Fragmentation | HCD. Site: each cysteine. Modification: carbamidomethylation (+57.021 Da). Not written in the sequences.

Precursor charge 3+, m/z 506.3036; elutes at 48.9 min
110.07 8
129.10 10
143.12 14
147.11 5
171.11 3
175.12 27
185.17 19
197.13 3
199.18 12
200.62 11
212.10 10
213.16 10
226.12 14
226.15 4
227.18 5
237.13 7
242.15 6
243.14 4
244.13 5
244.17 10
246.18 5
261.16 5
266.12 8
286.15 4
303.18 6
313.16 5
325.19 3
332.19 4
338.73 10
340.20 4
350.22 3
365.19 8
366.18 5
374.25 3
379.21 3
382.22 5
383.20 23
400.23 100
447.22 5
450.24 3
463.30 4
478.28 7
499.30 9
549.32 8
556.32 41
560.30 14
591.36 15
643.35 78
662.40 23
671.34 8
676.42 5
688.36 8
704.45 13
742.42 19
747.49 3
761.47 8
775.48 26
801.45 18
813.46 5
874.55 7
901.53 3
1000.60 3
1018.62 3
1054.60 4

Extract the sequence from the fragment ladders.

The uncharged mass of the precursor at m/z 506.3036 (3+) is 1515.889 Da.

The y series is read from the C-terminus and starts from water plus a proton (19.018):
y1 175.12: +156.10 = R
y2 303.18: +128.06 = Q
y3 400.23: +97.05 = P
y4 499.30: +99.07 = V
y5 556.32: +57.02 = G
y6 643.35: +87.03 = S
y7 742.42: +99.07 = V
y8 813.46: +71.04 = A
y10 1054.60: +241.14 = a gap consistent with L/I + Q
Subtracting the last y ion from MH+: 462.30 = an open gap

b-ion series, N-terminus onward, starting at 1.007 (a proton):
b2 227.18: +226.17 = a gap consistent with L/I + L/I
b4 463.30: +236.12 = a gap consistent with H + V
b5 591.36: +128.06 = Q
b6 704.45: +113.09 = L/I
b7 775.48: +71.03 = A
b8 874.55: +99.07 = V

These steps get as far as (226.17 Da)(236.12 Da)QLAVSGVPQR, leaving the gaps open. Each L may be isoleucine.

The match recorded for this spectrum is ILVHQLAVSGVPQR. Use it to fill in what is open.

226.17 = IL (calculated 226.168)
236.12 = VH (calculated 236.127)
Total: 1515.889 Da calculated, 1515.889 Da from the precursor.

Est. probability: 0.99
Explained peaks:
175.12	y1
303.18	y2
400.23	y3
200.62	y3^2+
499.30	y4
556.32	y5
643.35	y6
742.42	y7
813.46	y8
1054.60	y10
227.18	b2
463.30	b4
591.36	b5
704.45	b6
775.48	b7
874.55	b8
286.15	y2-NH3
382.22	y3-H2O
383.20	y3-NH3
1000.60	b10-H2O
199.18	a2
747.49	a7
143.12	internal-AV-CO
171.11	internal-AV
185.17	internal-LV-CO
197.13	internal-VP
213.16	internal-LV
226.12	internal-PQ
237.13	internal-VH
242.15	internal-QL
244.13	internal-VSG
266.12	internal-HQ
325.19	internal-VPQ
350.22	internal-LVH
365.19	internal-VHQ
379.21	internal-HQL
478.28	internal-LVHQ
110.07	imm(H)